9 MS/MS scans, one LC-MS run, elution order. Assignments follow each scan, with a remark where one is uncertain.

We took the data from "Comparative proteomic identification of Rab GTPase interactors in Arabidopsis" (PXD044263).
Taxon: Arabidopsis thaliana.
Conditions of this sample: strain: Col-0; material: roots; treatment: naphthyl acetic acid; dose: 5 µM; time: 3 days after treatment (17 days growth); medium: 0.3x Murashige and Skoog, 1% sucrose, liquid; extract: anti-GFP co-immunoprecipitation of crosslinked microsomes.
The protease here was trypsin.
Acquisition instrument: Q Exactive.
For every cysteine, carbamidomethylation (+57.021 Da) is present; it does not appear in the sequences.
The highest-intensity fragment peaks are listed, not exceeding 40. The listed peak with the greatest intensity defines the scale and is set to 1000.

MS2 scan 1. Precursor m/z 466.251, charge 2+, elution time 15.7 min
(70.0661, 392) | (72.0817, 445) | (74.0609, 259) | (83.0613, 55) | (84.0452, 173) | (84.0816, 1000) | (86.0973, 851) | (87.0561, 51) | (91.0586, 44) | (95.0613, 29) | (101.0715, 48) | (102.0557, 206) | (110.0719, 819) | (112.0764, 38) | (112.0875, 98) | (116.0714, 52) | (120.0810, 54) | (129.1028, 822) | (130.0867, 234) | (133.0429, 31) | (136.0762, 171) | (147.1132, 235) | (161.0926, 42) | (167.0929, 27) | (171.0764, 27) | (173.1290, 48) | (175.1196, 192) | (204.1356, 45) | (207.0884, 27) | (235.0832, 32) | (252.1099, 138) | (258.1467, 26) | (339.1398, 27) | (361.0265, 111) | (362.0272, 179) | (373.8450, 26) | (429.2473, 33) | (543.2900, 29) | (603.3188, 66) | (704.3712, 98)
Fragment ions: no ion series assigned
Possible sequences: no peptide assigned
Measured neutral mass: 930.487 Da

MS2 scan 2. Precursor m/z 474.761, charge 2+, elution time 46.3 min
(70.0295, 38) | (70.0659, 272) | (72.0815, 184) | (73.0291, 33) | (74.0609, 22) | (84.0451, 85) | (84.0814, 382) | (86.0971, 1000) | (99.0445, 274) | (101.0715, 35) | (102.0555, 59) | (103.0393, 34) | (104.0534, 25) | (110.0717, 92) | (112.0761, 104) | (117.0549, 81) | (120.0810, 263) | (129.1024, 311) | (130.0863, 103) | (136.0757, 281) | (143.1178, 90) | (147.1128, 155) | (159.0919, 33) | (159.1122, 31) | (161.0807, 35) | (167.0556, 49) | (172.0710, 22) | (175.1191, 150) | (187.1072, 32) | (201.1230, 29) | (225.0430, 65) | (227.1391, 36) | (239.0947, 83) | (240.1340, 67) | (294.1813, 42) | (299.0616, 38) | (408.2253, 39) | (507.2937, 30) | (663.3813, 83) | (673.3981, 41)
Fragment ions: no ion series assigned
Possible sequences: unassigned
Measured neutral mass: 947.507 Da

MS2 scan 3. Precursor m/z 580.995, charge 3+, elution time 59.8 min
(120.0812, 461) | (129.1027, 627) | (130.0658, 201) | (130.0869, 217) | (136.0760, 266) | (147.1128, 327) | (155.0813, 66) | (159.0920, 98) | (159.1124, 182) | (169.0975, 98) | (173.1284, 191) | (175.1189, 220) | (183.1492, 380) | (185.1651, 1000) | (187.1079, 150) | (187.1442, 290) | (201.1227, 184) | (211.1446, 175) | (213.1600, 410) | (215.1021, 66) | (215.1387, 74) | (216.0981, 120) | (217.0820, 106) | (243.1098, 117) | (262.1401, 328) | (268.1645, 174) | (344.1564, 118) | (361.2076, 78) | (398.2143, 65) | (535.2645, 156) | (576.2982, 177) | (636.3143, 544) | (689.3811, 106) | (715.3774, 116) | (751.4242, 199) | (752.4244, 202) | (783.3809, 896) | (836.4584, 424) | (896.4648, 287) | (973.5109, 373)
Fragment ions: 147.1128 = y1 +K | 262.1401 = y2 +D | 361.2076 = y3 +V | 576.2982 = y5 +SQ | 689.3811 = y6 +L | 836.4584 = y7 +F | 973.5109 = y8 +H | 715.3774 = y12²⁺ | 213.1600 = b2 +VL | 129.1027 = y1-H2O | 130.0869 = y1-NH3 | 185.1651 = a2 | 173.1284 = internal VT-CO | 187.1079 = internal VD-CO | 201.1227 = internal VT | 215.1021 = internal VD | 216.0981 = internal TN | 243.1098 = internal NQ | 344.1564 = internal TNQ | 120.0812 = Imm-F
Possible sequences:
- VLVTNQLHFLSQVDK: firm
PTMs: none | Theoretical neutral mass: 1739.9570 Da | Backbone bonds with an ion: 9 of 14 | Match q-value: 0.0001 | Measured neutral mass: 1739.963 Da

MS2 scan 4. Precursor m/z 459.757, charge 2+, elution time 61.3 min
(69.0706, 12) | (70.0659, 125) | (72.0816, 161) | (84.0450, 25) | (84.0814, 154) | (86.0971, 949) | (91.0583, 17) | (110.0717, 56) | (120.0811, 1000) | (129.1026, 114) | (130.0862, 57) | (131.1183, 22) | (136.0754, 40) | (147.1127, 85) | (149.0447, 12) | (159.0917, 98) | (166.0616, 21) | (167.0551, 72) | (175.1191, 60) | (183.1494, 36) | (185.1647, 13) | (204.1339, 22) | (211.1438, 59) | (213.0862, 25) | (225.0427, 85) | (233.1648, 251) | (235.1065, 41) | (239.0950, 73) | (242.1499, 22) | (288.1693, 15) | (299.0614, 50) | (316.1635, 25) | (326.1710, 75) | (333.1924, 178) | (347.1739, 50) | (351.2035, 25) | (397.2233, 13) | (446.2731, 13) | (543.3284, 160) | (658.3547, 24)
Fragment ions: 147.1127 = y1 +K | 333.1924 = y2 +W | 446.2731 = y3 +L | 543.3284 = y4 +P | 658.3547 = y5 +D | 129.1026 = y1-H2O | 130.0862 = y1-NH3 | 316.1635 = y2-NH3 | 233.1648 = a2 | 183.1494 = internal PL-CO | 211.1438 = internal PL | 213.0862 = internal DP | 326.1710 = internal IDP | 397.2233 = internal PLW | 70.0659 = Imm-P | 84.0814 = Imm-K-NH3 | 86.0971 = Imm-L/I | 120.0811 = Imm-F | 159.0917 = Imm-W
Possible sequences:
- FIDPLWK: good
PTMs: none | Theoretical neutral mass: 917.5011 Da | Backbone bonds with an ion: 5 of 6 | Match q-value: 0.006 | Measured neutral mass: 917.499 Da

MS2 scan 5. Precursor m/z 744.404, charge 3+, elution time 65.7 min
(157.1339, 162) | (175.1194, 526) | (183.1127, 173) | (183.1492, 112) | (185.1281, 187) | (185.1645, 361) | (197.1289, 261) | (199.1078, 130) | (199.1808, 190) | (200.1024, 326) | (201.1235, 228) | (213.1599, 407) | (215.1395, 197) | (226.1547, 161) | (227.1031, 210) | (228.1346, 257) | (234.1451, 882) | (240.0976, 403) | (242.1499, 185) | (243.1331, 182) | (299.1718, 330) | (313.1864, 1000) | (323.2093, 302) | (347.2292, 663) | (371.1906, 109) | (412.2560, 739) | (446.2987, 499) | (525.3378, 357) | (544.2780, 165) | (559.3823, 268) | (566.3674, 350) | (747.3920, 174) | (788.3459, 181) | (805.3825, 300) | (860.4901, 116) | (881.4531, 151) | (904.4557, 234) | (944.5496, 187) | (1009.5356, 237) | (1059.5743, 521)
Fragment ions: 234.1451 = y2 +SK | 347.2292 = y3 +L | 446.2987 = y4 +V | 559.3823 = y5 +I | 944.5496 = y8 +EQQ | 1059.5743 = y9 +D | 185.1281 = b2 +IA | 313.1864 = b3 +Q | 412.2560 = b4 +V | 525.3378 = b5 +I | 215.1395 = y4-NH3²⁺ | 157.1339 = a2 | 183.1127 = internal LS-H2O | 185.1645 = internal VI-CO | 200.1024 = internal AQ | 201.1235 = internal LS | 213.1599 = internal VI | 228.1346 = internal QV | 242.1499 = internal QI | 243.1331 = internal LE | 299.1718 = internal AQV | 371.1906 = internal LEQ
Possible sequences:
- IAQVILEQNYDEQQIVLSK: firm
PTMs: none | Theoretical neutral mass: 2230.1845 Da | Backbone bonds with an ion: 10 of 18 | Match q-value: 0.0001 | Measured neutral mass: 2230.190 Da

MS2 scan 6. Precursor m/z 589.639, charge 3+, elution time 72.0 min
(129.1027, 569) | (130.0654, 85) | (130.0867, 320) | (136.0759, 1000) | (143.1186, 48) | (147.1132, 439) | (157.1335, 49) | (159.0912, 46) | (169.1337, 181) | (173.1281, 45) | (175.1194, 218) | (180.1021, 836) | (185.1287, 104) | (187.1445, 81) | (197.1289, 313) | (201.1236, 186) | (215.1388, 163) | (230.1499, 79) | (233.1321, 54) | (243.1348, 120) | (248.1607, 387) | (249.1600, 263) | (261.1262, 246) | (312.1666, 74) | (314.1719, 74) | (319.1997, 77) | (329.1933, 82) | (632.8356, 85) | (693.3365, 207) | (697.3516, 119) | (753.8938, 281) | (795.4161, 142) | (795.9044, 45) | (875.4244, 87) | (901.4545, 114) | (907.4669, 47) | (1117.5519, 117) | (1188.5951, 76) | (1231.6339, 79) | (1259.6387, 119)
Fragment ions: 147.1132 = y1 +K | 248.1607 = y2 +T | 319.1997 = y3 +A | 632.8356 = y11²⁺ | 697.3516 = y12²⁺ +E | 753.8938 = y13²⁺ +L | 261.1262 = b2 +IM(+15.99) | 129.1027 = y1-H2O | 130.0867 = y1-NH3 | 230.1499 = y2-H2O | 197.1289 = b2-CH4SO | 233.1321 = a2 | 314.1719 = internal LEA
Possible sequences:
- IM(+15.99)LEAIEREFEAATK: good
PTMs: oxidation on M2 | Theoretical neutral mass: 1765.8920 Da | Backbone bonds with an ion: 6 of 14 | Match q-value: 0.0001 | Measured neutral mass: 1765.895 Da

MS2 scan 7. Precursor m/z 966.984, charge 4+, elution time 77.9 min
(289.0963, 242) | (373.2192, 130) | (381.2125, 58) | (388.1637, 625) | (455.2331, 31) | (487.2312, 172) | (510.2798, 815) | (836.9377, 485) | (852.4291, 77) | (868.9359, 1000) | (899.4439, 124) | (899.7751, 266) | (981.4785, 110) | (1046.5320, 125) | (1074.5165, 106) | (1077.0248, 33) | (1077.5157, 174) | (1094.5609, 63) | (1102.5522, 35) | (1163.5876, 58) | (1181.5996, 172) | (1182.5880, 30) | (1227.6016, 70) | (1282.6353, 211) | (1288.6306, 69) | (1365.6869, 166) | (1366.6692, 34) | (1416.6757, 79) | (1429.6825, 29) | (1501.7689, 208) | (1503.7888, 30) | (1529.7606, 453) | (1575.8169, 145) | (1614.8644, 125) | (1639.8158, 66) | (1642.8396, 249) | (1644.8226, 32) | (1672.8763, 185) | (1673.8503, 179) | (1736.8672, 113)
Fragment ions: 373.2192 = y3 +PTR | 510.2798 = y4 +H | 852.4291 = y7 +VQD | 981.4785 = y8 +E | 1094.5609 = y9 +L | 1181.5996 = y10 +S | 1282.6353 = y11 +T | 1429.6825 = y12 +M(+15.99) | 1639.8158 = y14 +PI | 1736.8672 = y15 +P | 868.9359 = y15²⁺ | 1046.5320 = y27³⁺ | 388.1637 = b3 +VCQ | 487.2312 = b4 +V | 1077.5157 = y9-NH3 | 1163.5876 = y10-H2O | 1365.6869 = y12-CH4SO | 1575.8169 = y14-CH4SO | 1672.8763 = y15-CH4SO | 836.9377 = y15-CH4SO²⁺ | 289.0963 = internal CQ | 455.2331 = internal PPIM(+15.99)
Possible sequences:
- VCQVIGAIVDVRFEDQEGLPPIM(+15.99)TSLEVQDHPTR: good
PTMs: oxidation on M23 | Theoretical neutral mass: 3863.9186 Da | Backbone bonds with an ion: 13 of 33 | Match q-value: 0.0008 | Measured neutral mass: 3863.907 Da

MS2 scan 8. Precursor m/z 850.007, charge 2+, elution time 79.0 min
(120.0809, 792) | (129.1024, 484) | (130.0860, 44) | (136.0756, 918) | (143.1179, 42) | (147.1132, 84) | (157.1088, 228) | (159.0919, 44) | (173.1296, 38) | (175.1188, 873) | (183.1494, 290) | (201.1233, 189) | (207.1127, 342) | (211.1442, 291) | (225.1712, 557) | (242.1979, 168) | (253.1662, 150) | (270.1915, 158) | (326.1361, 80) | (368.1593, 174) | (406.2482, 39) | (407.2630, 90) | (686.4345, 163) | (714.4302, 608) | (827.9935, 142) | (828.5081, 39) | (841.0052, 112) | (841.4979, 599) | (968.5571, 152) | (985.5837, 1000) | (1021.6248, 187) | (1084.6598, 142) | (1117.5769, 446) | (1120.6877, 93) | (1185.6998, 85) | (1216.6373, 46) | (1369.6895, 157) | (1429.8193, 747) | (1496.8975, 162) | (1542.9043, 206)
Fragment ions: 175.1188 = y1 +R | 985.5837 = y9 | 1084.6598 = y10 +V | 1185.6998 = y11 +T | 1429.8193 = y13 +PF | 1542.9043 = y14 +L | 270.1915 = b2 +RL | 714.4302 = b6 | 406.2482 = b7²⁺ +P | 1021.6248 = b9 +PL | 1120.6877 = b10 +V | 157.1088 = y1-H2O | 968.5571 = y9-NH3 | 253.1662 = b2-NH3 | 242.1979 = a2 | 686.4345 = a6 | 841.0052 = prec-H2O²⁺ | 841.4979 = prec-NH3²⁺ | 173.1296 = internal TV-CO | 183.1494 = internal LP-CO | 201.1233 = internal TV | 211.1442 = internal LP | 407.2630 = internal VPPL | 120.0809 = Imm-F
Possible sequences:
- RLPFTVPPLVFSAVR: firm
PTMs: none | Theoretical neutral mass: 1697.9981 Da | Backbone bonds with an ion: 9 of 14 | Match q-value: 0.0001 | Measured neutral mass: 1697.999 Da

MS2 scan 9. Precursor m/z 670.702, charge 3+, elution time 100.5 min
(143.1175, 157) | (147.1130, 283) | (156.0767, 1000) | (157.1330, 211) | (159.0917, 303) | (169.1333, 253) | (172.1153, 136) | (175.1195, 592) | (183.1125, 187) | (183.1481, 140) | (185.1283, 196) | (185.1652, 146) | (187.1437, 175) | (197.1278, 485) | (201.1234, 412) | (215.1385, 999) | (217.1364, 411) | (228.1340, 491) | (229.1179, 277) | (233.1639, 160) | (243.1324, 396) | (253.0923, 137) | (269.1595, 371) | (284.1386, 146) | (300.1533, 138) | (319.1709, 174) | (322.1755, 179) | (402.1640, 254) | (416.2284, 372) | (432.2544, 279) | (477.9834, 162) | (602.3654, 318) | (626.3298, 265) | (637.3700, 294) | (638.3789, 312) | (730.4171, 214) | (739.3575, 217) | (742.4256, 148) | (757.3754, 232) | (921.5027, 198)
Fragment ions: 156.0767 = y1 +H | 269.1595 = y2 +L | 416.2284 = y3 +F | 322.1755 = y5²⁺ +QV | 742.4256 = y6 +V | 243.1324 = b2 +EI | 757.3754 = b7 | 626.3298 = y5-NH3 | 739.3575 = b7-H2O | 215.1385 = a2 | 300.1533 = internal EVA | 402.1640 = internal TGNE
Possible sequences:
- EIITGNEVALDLVQVFLH: good
PTMs: none | Theoretical neutral mass: 2009.0833 Da | Backbone bonds with an ion: 7 of 17 | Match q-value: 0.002 | Measured neutral mass: 2009.084 Da